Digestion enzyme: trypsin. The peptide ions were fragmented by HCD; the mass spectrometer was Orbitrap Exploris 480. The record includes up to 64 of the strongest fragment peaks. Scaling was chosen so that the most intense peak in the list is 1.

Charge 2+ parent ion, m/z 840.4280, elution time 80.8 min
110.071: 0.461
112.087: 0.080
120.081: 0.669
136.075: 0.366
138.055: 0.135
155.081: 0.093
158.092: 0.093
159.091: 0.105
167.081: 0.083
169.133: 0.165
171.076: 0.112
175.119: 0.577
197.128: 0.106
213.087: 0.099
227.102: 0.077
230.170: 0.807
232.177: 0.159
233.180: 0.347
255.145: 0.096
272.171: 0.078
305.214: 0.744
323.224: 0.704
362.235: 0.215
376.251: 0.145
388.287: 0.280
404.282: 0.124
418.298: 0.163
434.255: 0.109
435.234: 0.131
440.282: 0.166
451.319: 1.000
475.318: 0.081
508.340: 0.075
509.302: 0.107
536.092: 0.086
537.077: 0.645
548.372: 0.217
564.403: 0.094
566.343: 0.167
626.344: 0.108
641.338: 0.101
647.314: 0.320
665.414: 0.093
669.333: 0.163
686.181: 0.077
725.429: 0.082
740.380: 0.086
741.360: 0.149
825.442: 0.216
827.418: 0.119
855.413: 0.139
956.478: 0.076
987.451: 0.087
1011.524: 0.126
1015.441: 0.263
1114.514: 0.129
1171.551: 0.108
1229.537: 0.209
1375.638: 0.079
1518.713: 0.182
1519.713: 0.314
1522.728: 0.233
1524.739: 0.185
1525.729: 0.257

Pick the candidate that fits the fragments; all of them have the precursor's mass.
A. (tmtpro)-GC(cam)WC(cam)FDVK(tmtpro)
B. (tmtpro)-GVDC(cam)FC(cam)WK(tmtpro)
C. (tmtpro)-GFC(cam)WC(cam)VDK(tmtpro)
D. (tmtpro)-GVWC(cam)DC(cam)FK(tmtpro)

Selected: C, (tmtpro)-GFC(cam)WC(cam)VDK(tmtpro).

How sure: 99%
Ions assigned:
- 451.319: y1
- 566.343: y2
- 665.414: y3
- 825.442: y4
- 1011.524: y5
- 1171.551: y6
- 362.235: b1
- 509.302: b2
- 669.333: b3
- 855.413: b4
- 1015.441: b5
- 1114.514: b6
- 1229.537: b7
- 641.338: a3
- 827.418: a4
- 987.451: a5
- 120.081: imm. F
- 159.091: imm. W
- 305.214: whole tag